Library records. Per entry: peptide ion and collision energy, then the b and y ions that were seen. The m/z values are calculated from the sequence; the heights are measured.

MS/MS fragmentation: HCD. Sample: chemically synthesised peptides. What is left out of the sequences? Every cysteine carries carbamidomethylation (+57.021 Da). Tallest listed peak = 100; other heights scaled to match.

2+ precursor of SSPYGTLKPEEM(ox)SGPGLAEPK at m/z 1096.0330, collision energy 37
147.113,18 y1;
175.071,2 b2;
244.166,100 y2;
272.124,5 b3;
373.208,4 y3;
435.187,3 b4;
444.245,12 y4;
492.209,4 b5;
557.329,3 y5;
593.257,6 b6;
614.351,3 y6;
679.319,2 y13^2;
706.341,6 b7;
711.404,17 y7;
768.425,14 y8;
855.457,9 y9;
931.488,2 b9;
1002.492,3 y10;
1131.535,2 y11;
1260.578,2 y12;
1357.630,13 y13;
1480.662,2 b14;
1485.725,2 y14

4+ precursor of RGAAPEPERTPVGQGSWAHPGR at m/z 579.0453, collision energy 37
175.119,18 y1;
227.132,3 b5^2;
232.140,4 y2;
233.630,20 y4^2;
269.148,7 y5^2;
285.167,2 b3;
291.653,4 b6^2;
329.193,100 y3;
356.204,28 b4;
362.188,4 y6^2;
405.704,4 y7^2;
434.215,3 y8^2;
466.252,45 y4;
482.752,6 b9^2;
501.927,3 b15^3;
502.596,2 y14^3;
533.275,12 b10^2;
537.289,50 y5;
577.961,2 y16^3;
582.299,27 b6;
624.815,3 y12^2;
631.336,17 b12^2;
653.326,3 y18^3;
659.847,22 b13^2;
723.369,20 y6;
723.876,13 b14^2;
752.387,23 b15^2;
753.390,8 y14^2;
795.903,38 b16^2;
808.395,5 b8;
810.401,11 y7;
866.437,14 y16^2;
867.422,18 y8;
888.942,11 b17^2;
924.461,23 b18^2;
995.481,3 y9;
1052.502,3 y10

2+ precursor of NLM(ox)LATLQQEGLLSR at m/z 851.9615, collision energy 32
175.119,11 y1;
228.134,29 b2;
262.151,18 y2;
375.170,80 b3;
375.235,19 y3;
488.254,16 b4;
488.319,3 y4;
545.341,29 y5;
559.291,14 b5;
660.339,7 b6;
674.383,22 y6;
738.398,4 y13^2;
773.423,2 b7;
802.442,33 y7;
930.500,57 y8;
1043.584,47 y9;
1144.632,100 y10;
1215.669,88 y11;
1328.753,53 y12;
1475.789,8 y13

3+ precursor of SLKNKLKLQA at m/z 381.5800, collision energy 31
201.123,85 b2;
218.114,35 y2;
222.134,2 b4^2;
286.182,3 b5^2;
286.692,3 y5^2;
329.218,27 b3;
331.198,23 y3;
342.724,30 b6^2;
406.771,36 b7^2;
407.761,10 y7^2;
443.261,62 b4;
459.293,74 y4;
471.808,100 y8^2;
527.343,10 b9^2;
528.350,30 y9^2;
571.356,28 b5;
572.377,44 y5;
684.440,36 b6;
700.472,20 y6;
812.535,4 b7;
814.515,24 y7

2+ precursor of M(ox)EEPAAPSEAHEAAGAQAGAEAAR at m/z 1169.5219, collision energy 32
175.119,11 y1;
277.085,31 b2;
317.193,8 y3;
406.128,53 b3;
574.218,14 b5;
645.255,14 b6;
847.398,58 y18^2;
882.917,39 y19^2;
901.449,30 y10;
966.962,100 y21^2;
972.486,19 y11;
1031.483,11 y22^2;
1043.523,30 y12;
1172.565,37 y13;
1309.624,28 y14;
1380.661,31 y15;
1693.789,96 y18;
1932.916,12 y21

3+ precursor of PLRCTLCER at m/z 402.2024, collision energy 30
175.119,15 y1;
184.126,1 b3^2;
211.144,1 b2;
232.600,1 y3^2;
264.142,2 b4^2;
304.162,7 y2;
314.665,7 b5^2;
367.245,2 b3;
464.192,44 y3;
497.731,26 y7^2;
527.276,2 b4;
554.273,100 y8^2;
577.276,11 y4;
628.324,9 b5;
678.324,3 y5;
741.408,2 b6;
838.355,6 y6

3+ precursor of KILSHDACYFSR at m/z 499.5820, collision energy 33
175.119,19 y1;
205.113,1 y3^2;
242.186,6 b2;
262.151,18 y2;
286.645,2 y4^2;
290.184,9 b5^2;
347.698,38 b6^2;
355.270,3 b3;
366.660,6 y5^2;
383.216,10 b7^2;
402.179,1 y6^2;
409.219,52 y3;
442.302,3 b4;
463.232,6 b8^2;
528.222,100 y8^2;
544.763,2 b9^2;
571.738,78 y9^2;
572.283,53 y4;
579.361,4 b5;
618.298,1 b10^2;
628.280,68 y10^2;
661.814,1 b11^2;
684.822,48 y11^2;
694.388,2 b6;
732.313,56 y5;
765.425,3 b7;
803.350,58 y6;
918.377,65 y7;
925.456,2 b8;
1055.436,10 y8;
1088.519,1 b9;
1142.468,16 y9;
1255.552,1 y10

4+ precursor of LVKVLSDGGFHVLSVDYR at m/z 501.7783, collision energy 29
169.595,1 y2^2;
175.119,6 y1;
213.160,20 b2;
227.108,1 y3^2;
276.642,2 y4^2;
320.723,1 b6^2;
338.182,100 y2;
341.255,6 b3;
378.237,2 b7^2;
385.217,6 b11^3;
418.240,3 b12^3;
440.323,13 b4;
453.209,21 y3;
494.764,11 y8^2;
552.278,7 y4;
556.310,2 b16^3;
568.298,5 y9^2;
577.322,15 b11^2;
596.809,5 y10^2;
597.984,42 y16^3;
625.320,42 y11^2;
626.856,8 b12^2;
631.007,19 y17^3;
639.310,34 y5;
640.439,2 b6;
682.833,28 y12^2;
726.349,34 y13^2;
752.394,43 y6;
755.466,2 b7;
782.891,26 y14^2;
832.426,34 y15^2;
851.462,16 y7;
988.521,5 y8;
1016.578,2 b10

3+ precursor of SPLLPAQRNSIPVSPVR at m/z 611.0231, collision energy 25
175.119,1 y1;
185.092,6 b2;
186.124,1 y3^2;
298.176,35 b3;
327.700,15 y6^2;
371.240,1 y3;
411.260,23 b4;
432.259,1 b8^2;
458.272,2 y4;
489.280,1 b9^2;
508.313,1 b5;
532.796,8 b10^2;
557.341,1 y5;
562.830,1 y10^2;
579.350,1 b6;
589.338,9 b11^2;
626.860,1 y11^2;
637.864,1 b12^2;
654.393,23 y6;
662.378,2 y12^2;
687.399,1 b13^2;
707.409,1 b7;
710.905,100 y13^2;
730.915,1 b14^2;
767.447,14 y14^2;
823.989,9 y15^2;
828.975,1 b16^2;
863.510,1 b8;
872.515,1 y16^2;
968.552,1 y9;
1064.585,1 b10;
1177.669,2 b11

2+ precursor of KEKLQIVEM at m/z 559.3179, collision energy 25
150.058,34 y1;
258.145,5 b2;
279.101,54 y2;
370.737,12 b6^2;
378.169,19 y3;
386.240,8 b3;
420.271,33 b7^2;
484.792,93 b8^2;
491.253,6 y4;
499.324,11 b4;
619.312,4 y5;
627.382,18 b5;
732.396,2 y6;
740.466,36 b6;
839.535,100 b7;
860.491,7 y7;
968.578,24 b8;
989.534,13 y8

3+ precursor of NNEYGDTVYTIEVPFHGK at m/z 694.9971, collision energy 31
147.113,16 y1;
204.134,11 y2;
229.093,32 b2;
293.161,4 y5^2;
341.193,20 y3;
358.136,25 b3;
463.758,3 y8^2;
488.262,3 y4;
521.199,3 b4;
585.314,100 y5;
595.814,4 y10^2;
684.383,31 y6;
695.872,21 y12^2;
794.295,4 b7;
813.425,38 y7;
893.364,3 b8;
926.509,23 y8;
927.949,3 y16^2;
1027.557,31 y9;
1190.620,31 y10;
1289.689,4 y11

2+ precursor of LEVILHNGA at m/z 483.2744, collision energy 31
243.134,100 b2;
261.119,5 y3;
342.202,10 b3;
398.178,67 y4;
511.262,46 y5;
624.346,29 y6;
723.415,53 y7;
852.457,18 y8

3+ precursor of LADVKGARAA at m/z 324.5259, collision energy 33
161.092,1 y2;
185.128,4 b2;
287.177,19 y6^2;
317.193,2 y3;
336.711,7 y7^2;
388.230,5 y4;
394.225,5 y8^2;
429.743,5 y9^2;
445.252,100 y5;
573.347,43 y6;
672.415,7 y7;
787.442,1 y8

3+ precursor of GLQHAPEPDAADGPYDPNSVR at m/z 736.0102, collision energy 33
171.113,4 b2;
175.119,8 y1;
274.187,4 y2;
286.661,3 y5^2;
302.664,1 b6^2;
361.219,3 y3;
415.711,2 b8^2;
436.230,7 b4;
473.225,6 b9^2;
474.233,21 y8^2;
475.262,3 y4;
502.743,3 y9^2;
507.267,31 b5;
508.743,9 b10^2;
544.262,3 b11^2;
572.315,100 y5;
604.320,1 b6;
630.286,2 b13^2;
687.342,22 y6;
733.363,21 b7;
850.405,16 y7;
945.442,5 b9;
947.458,22 y8;
1004.480,18 y9;
1016.480,6 b10;
1087.517,5 b11;
1119.506,14 y10;
1190.544,4 y11;
1202.544,3 b12;
1259.565,5 b13